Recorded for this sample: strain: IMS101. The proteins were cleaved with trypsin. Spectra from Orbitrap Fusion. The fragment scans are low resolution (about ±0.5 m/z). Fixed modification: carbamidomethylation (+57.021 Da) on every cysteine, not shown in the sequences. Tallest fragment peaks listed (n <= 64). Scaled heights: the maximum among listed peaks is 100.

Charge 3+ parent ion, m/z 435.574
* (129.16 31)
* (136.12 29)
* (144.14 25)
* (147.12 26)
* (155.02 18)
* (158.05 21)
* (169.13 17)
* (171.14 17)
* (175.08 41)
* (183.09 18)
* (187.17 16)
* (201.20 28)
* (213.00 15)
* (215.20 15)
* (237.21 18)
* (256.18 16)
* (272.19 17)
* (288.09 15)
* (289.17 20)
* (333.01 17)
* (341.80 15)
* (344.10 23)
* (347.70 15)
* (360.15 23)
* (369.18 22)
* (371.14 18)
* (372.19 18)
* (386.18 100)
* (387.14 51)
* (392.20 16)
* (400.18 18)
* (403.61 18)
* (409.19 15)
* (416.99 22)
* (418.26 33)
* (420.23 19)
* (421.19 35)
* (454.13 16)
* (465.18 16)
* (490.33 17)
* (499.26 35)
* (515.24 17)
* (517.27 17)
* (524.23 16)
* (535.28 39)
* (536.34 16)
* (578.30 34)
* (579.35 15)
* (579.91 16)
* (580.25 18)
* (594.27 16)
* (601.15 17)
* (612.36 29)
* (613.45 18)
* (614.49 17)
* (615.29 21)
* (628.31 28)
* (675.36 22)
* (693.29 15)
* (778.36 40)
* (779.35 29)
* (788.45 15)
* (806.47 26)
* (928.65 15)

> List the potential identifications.
1. RTYNASLIPNR [secure]

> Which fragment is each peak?
129.16 = a1; 136.12 = imm Y; 158.05 = y1-NH3; 175.08 = y1; 289.17 = y2; 369.18 = y3-NH3; 386.18 = y3; 403.61 = b7 2+; 421.19 = b3; 499.26 = y4; 517.27 = b4-H2O; 524.23 = y9 2+; 535.28 = b4; 536.34 = b4 13C; 612.36 = y5; 693.29 = b6; 806.47 = b7

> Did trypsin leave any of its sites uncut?
1 left uncut: after R1.

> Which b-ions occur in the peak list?
b3, b4, b6 and b7.

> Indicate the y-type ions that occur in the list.
y1, y2, y3, y4, y5 and y9.

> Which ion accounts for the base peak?
The annotation at m/z 386.18 is y3, which stands for the last 3 residues (PNR), charge 1+.